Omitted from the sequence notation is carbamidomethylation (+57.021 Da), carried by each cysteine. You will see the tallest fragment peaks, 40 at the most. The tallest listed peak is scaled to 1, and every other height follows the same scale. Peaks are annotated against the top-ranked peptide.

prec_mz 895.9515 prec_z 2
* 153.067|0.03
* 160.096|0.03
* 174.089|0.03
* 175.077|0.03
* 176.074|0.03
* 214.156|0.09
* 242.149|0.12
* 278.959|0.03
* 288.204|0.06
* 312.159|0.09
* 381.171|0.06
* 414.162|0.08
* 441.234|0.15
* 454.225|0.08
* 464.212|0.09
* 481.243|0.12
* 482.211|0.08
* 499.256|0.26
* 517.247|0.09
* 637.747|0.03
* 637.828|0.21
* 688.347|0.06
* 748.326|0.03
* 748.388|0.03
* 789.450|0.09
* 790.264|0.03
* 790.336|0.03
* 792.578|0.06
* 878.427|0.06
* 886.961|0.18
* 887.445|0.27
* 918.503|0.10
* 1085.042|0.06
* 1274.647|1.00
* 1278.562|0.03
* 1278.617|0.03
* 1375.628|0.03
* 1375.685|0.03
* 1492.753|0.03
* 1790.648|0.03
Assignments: 214.156 -> a2; 242.149 -> b2; 288.204 -> y2; 312.159 -> b3-NH3; 499.256 -> b5-H2O; 637.828 -> y11^2; 688.347 -> y12^2; 789.450 -> y7; 886.961 -> parent-H2O^2; 887.445 -> parent-NH3^2; 918.503 -> y8; 1274.647 -> y11; 1375.685 -> y12
Suggested sequence: QLSSTPCVEGETTILR
Estimated confidence: strong
PTMs: only the fixed ones | Molecular formula: C74H127N21O28S | Monoisotopic mass: 1789.8880 Da | Precursor mass error: +0.2 ppm | Explained intensity: 65% | Cleavages seen: 6 of 15 | Neutral mass: 1789.888 Da

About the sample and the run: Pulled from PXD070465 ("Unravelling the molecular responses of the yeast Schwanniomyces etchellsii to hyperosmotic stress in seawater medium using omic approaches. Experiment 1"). Schwanniomyces etchellsii was grown in freshwater-based (YPD) or seawater-based (SW-YPD) medium and sampled at different growth stages. Proteomes were compared to find molecular features behind its halotolerance. Sample details: organism: Schwanniomyces etchellsii; strain: CECT 11406; material: yeast cells. Proteins were subjected to digestion with trypsin. Data were collected on TripleTOF 6600+.